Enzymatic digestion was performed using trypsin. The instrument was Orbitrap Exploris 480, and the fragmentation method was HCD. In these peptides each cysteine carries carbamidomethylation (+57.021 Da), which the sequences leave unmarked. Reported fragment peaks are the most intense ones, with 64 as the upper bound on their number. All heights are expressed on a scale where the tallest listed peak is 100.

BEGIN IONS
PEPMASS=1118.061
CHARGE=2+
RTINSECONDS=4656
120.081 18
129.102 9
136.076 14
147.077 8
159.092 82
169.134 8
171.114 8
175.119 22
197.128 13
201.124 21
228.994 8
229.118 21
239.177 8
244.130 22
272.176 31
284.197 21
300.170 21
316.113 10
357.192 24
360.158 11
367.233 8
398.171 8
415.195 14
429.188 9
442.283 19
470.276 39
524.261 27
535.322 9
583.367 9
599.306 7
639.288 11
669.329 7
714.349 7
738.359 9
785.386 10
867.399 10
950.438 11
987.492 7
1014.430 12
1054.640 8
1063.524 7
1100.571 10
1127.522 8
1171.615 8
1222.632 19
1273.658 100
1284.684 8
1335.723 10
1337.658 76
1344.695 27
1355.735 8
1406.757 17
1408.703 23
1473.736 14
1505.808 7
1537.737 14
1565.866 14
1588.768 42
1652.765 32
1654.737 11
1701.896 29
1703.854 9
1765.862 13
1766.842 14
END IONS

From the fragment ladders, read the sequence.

Converting the precursor at m/z 1118.061 (2+) to neutral mass gives 2234.107 Da.

y ions read from the C-terminal end; the starting point is water plus a proton (19.018):
y1 175.119: +156.101 = R
y3 524.261: +349.142 = maybe W + Y; order not shown
y4 639.288: +115.027 = D
y5 738.359: +99.071 = V
y6 867.399: +129.040 = E
y7 1014.430: +147.031 = M(+15.99)
y8 1127.522: +113.092 = L/I
y10 1337.658: +210.136 = maybe L/I + P; order not shown
y11 1408.703: +71.045 = A
y12 1537.737: +129.034 = E
y13 1652.765: +115.028 = D
y14 1765.862: +113.097 = L/I
Between the last y ion and the whole peptide (MH+): 469.25 = residues not identified by this step

Series: b; read from: N-terminus; start: a proton (1.007):
b2 171.114: +170.107 = maybe A + V, or G + L/I; order not shown
b3 284.197: +113.083 = L/I
b4 470.276: +186.079 = W
b5 583.367: +113.091 = L/I

So far the sequence reads (170.107 Da)LWLDEA(210.136 Da)LM(+15.99)EVD(349.142 Da)R, with masses in place of the unread parts. L stands for leucine or isoleucine, which have the same mass.

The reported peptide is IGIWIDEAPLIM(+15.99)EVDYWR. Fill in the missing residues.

IG accounts for the 170.107 gap (calc. 170.106).
PL accounts for the 210.136 gap (calc. 210.137).
YW accounts for the 349.142 gap (calc. 349.143).
Peptide mass: 2234.108 Da (calculated).

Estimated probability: 99%
Peak assignments: 136.076 = immonium Y; 159.092 = immonium W; 171.114 = b2; 175.119 = y1; 284.197 = b3; 316.113 = int DEA; 357.192 = int GIW; 415.195 = int WID; 442.283 = a4; 470.276 = b4; 524.261 = y3; 583.367 = b5; 639.288 = y4; 669.329 = y10²⁺; 738.359 = y5; 867.399 = y6; 950.438 = y7-CH4SO; 1014.430 = y7; 1063.524 = y8-CH4SO; 1127.522 = y8; 1273.658 = y10-CH4SO; 1337.658 = y10; 1344.695 = y11-CH4SO; 1408.703 = y11; 1473.736 = y12-CH4SO; 1537.737 = y12; 1588.768 = y13-CH4SO; 1652.765 = y13; 1765.862 = y14